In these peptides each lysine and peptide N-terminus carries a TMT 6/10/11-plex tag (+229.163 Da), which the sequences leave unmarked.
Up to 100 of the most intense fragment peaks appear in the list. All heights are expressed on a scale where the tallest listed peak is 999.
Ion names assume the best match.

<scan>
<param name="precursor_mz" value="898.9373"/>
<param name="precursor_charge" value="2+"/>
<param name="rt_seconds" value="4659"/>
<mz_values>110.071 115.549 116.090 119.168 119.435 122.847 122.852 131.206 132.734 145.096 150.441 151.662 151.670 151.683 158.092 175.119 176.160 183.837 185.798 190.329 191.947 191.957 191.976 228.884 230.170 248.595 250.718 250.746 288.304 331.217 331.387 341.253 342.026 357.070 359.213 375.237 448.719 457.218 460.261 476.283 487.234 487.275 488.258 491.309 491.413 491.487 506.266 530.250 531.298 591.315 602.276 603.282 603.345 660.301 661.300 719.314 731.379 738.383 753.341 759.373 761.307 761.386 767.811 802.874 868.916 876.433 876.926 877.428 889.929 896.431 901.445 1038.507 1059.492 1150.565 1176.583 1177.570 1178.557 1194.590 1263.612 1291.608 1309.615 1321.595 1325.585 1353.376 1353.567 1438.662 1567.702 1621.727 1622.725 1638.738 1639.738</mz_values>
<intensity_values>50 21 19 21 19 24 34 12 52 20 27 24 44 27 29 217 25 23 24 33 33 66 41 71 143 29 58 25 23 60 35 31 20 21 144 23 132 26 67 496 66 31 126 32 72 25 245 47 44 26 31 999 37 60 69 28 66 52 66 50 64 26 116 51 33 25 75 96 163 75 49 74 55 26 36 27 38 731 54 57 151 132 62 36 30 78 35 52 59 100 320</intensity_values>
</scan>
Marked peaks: 175.12 -> y1 +R, 375.24 -> y3 +TV, 476.28 -> y4 +T, 591.32 -> y5 +D, 738.38 -> y6 +F, 901.45 -> y7 +Y, 1038.51 -> y8 +H, 1194.59 -> y10 +GV, 1309.62 -> y11 +N(deam), 1438.66 -> y12 +E, 359.21 -> b1 +E, 488.26 -> b2 +E, 603.28 -> b3 +N(deam), 660.30 -> b4 +G, 759.37 -> b5 +V, 896.43 -> b6 +H, 448.72 -> b6++, 1059.49 -> b7 +Y, 530.25 -> b7++, 1321.60 -> b9 +FD, 661.30 -> b9++, 158.09 -> y1-NH3, 1176.58 -> y10-H2O, 1177.57 -> y10-NH3, 1291.61 -> y11-H2O, 753.34 -> b11-H2O++, 802.87 -> b12-H2O++, 331.22 -> a1, 460.26 -> a2, 731.38 -> a5, 889.93 -> precursor-H2O++, 457.22 -> int(GVHY), 110.07 -> imm. H, 230.17 -> tag ion
Candidates:
1) EEN(deam)GVHYFDTTVR (99%)
Formula: C76[13C]4H118N19[15N]O27
Calculated monoisotopic mass: 1795.8580 Da
Error: +1.1 ppm
Intensity explained: 63%
Bond coverage: 11 of 12

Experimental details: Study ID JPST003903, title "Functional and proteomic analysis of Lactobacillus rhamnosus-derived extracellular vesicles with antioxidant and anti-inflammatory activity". Organism: Lacticaseibacillus rhamnosus. The digest was prepared with trypsin. Fragmentation: HCD.